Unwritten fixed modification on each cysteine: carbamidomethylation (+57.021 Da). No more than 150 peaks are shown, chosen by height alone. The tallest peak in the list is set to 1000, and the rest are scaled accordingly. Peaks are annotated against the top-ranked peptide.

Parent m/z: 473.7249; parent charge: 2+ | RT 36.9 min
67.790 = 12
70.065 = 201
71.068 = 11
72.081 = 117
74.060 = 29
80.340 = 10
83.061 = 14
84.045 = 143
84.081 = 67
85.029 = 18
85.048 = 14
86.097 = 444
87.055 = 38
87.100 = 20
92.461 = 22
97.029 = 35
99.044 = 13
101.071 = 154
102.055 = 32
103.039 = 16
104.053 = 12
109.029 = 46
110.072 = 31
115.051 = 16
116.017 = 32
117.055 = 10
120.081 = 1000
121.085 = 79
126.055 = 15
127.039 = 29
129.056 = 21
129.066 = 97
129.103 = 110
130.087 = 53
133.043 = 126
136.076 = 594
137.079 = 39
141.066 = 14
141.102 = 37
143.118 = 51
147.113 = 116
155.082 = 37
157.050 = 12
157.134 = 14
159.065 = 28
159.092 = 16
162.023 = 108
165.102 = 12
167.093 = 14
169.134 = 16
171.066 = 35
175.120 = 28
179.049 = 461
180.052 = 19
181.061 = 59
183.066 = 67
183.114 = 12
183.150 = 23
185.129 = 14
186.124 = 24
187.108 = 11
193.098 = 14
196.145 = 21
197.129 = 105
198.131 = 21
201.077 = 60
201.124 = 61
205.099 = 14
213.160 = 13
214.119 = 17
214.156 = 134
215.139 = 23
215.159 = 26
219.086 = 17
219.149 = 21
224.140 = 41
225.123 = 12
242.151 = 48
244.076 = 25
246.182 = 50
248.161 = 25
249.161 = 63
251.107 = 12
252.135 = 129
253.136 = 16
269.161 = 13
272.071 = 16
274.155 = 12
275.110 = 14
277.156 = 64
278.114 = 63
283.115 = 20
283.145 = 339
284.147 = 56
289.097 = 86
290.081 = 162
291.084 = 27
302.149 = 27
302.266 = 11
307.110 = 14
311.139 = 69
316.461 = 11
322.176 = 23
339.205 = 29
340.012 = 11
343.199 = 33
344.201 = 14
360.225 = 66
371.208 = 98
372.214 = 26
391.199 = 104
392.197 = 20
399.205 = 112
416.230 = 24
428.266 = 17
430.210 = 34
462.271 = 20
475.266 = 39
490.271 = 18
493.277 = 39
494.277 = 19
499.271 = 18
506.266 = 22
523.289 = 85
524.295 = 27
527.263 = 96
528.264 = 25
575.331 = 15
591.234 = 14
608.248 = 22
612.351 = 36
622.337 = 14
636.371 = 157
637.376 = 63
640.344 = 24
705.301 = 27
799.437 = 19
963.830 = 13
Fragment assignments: 70.065 = imm P, 71.068 = imm P M+1, 84.045 = imm Q-NH3, 85.048 = imm Q-NH3 M+1, 86.097 = imm L/I, 87.100 = imm L/I M+1, 101.071 = a1, 120.081 = imm F, 121.085 = imm F M+1, 133.043 = imm C(cam), 179.049 = y1, 180.052 = y1 M+1, 214.156 = a2, 215.159 = a2 M+1, 224.140 = b2-H2O, 225.123 = b2-NH3, 242.151 = b2, 252.135 = internal PPG, 253.136 = internal PPG M+1, 289.097 = y2-H2O, 290.081 = y2-NH3, 291.084 = y2-NH3 M+1, 302.149 = internal PGF, 307.110 = y2, 322.176 = b3-NH3, 339.205 = b3, 399.205 = internal PPGF, 430.210 = internal PGFQ, 493.277 = b5, 494.277 = b5 M+1, 527.263 = internal PPGFQ, 528.264 = internal PPGFQ M+1, 591.234 = y5-NH3, 608.248 = y5, 612.351 = a6, 622.337 = b6-H2O, 640.344 = b6, 705.301 = y6
Best match: QLPPGFQC
How sure: 0.98
PTMs: only the fixed ones
Formula: C42H63N11O12S
Calculated mass: 945.4378 Da
Precursor mass error: -2.7 ppm
Intensity explained: 47%
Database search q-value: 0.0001
Protein: (thale cress) hypothetical protein (At1g12090, A0A178W1A4)
Residues: 130-137
Precursor neutral mass: 945.435 Da
Residues the ladder does not order: Q1-L2, P4-G5
Probable co-eluting peptide: FYLYNVK, charge 2, m/z 473.75; its peaks: 147.113 = y1, 246.182 = y2, 311.139 = b2, 360.225 = y3, 523.289 = y4, 636.371 = y5, 799.437 = y6

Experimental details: Experimental condition: organism: Arabidopsis thaliana; strain: Columbia; material: submerged culture medium; genotype: wild type; medium: B5 liquid medium with 1% sucrose; extract: Lys-C/trypsin digest. Digestion enzyme: trypsin. Mass spectrometer: Q Exactive. Fragmentation method: HCD.